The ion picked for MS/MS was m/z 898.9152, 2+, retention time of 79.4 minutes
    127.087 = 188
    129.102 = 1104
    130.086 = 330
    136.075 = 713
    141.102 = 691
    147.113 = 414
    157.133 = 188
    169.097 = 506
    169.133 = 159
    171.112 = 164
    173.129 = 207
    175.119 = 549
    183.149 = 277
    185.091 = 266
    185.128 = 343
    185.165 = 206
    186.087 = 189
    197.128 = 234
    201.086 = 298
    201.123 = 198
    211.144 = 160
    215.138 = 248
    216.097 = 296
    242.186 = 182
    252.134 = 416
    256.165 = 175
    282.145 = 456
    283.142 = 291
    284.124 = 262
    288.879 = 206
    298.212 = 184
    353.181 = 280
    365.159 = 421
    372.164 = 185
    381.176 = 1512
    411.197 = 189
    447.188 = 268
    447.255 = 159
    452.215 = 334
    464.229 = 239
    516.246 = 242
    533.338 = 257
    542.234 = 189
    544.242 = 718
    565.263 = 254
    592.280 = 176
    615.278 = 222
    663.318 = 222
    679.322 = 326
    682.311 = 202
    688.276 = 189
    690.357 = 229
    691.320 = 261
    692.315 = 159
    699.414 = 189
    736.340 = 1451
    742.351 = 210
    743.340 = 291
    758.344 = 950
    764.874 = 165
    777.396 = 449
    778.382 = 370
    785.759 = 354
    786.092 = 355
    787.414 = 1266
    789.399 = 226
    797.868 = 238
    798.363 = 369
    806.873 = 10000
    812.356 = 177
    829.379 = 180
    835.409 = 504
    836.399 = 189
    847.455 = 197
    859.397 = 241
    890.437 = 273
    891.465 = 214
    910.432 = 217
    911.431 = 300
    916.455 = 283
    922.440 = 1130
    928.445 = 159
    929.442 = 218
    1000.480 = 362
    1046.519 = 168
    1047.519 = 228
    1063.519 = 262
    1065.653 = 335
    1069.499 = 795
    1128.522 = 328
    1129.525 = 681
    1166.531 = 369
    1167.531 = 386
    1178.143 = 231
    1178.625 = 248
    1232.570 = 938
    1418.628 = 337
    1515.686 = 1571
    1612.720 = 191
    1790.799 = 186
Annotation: 136.08 = immonium Y, 141.10 = int. AP-CO, 169.10 = int. AP, 175.12 = y1, 185.09 = b2, 216.10 = int. SQ, 252.13 = int. PPG, 282.15 = b3, 284.12 = int. PGE, 365.16 = y3, 381.18 = int. PPGE, 447.19 = int. PGEY, 464.23 = y4, 544.24 = int. PPGEY, 565.26 = b6, 592.28 = y5, 679.32 = y6, 736.34 = y7, 758.34 = y14++, 797.87 = y15-H2O++, 798.36 = y15-NH3++, 806.87 = y15++, 835.41 = y8, 922.44 = y9, 1069.50 = y10, 1232.57 = y11, 1418.63 = y13, 1515.69 = y14, 1612.72 = y15
Possible peptides: {"(ac)-AAPPGEYFSVGSQVSCR": 0.99}
PTMs: acetylation on the N-terminus; Theoretical neutral mass: 1795.8199 Da; Precursor error: -2.3 ppm; Bonds covered: 13 of 16; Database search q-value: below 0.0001; Order not shown by the fragments: A1-A2, G5-E6, S15-C16

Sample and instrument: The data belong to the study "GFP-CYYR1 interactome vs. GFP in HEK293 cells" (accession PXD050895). Organism(s): Homo sapiens. The sample: strain: HEK293; material: cell lysate; extract: GFP-Trap affinity pull-down. The protease used was trypsin. Instrument: Q Exactive HF-X; fragmentation: HCD.